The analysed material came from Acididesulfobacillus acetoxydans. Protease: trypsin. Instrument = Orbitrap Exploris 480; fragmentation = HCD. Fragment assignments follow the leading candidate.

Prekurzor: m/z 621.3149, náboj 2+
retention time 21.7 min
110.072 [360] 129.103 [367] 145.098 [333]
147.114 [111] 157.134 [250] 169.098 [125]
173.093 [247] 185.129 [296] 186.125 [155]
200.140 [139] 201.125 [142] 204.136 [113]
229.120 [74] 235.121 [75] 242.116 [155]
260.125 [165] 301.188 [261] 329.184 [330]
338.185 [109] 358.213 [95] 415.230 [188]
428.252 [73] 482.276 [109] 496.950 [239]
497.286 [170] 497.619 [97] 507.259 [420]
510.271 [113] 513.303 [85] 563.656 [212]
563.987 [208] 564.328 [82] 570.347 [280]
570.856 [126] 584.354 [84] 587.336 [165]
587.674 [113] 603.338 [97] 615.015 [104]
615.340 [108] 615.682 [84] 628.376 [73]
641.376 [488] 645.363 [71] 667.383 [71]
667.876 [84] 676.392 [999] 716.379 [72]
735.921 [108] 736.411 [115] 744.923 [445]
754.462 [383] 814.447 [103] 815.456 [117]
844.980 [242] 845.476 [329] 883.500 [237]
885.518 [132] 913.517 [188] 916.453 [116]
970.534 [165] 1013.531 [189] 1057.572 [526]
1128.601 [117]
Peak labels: 147.114 is y(1) +K, 204.136 is y(2) +G, 301.188 is y(3) +P, 716.379 is y(7), 916.453 is y(9) +AE, 507.259 is y(10)++ +P, 229.120 is b(2) +LD, 129.103 is y(1)-H2O, 186.125 is y(2)-H2O, 201.125 is a(2)
Call: LDPAETAGWPGK [fairly high, 90%]
Elemental formula: C56H84N14O18 | Calculated monoisotopic mass: 1240.6088 Da | Error: +5.2 ppm | Explained intensity: 15% | Bond coverage: 6 of 11 | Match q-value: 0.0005 | Stretches of unproven order: L1-D2, A4-E5, T6-W9
Another precursor seems to contribute: LASSELGRVPGGV, charge 2, m/z 621.35; its peaks: 185.129 is b(2), 329.184 is y(4), 428.252 is y(5), 584.354 is y(6), 641.376 is y(7), 754.462 is y(8), 814.447 is b(8), 883.500 is y(9), 913.517 is b(9), 970.534 is y(10), 1057.572 is y(11), 1128.601 is y(12)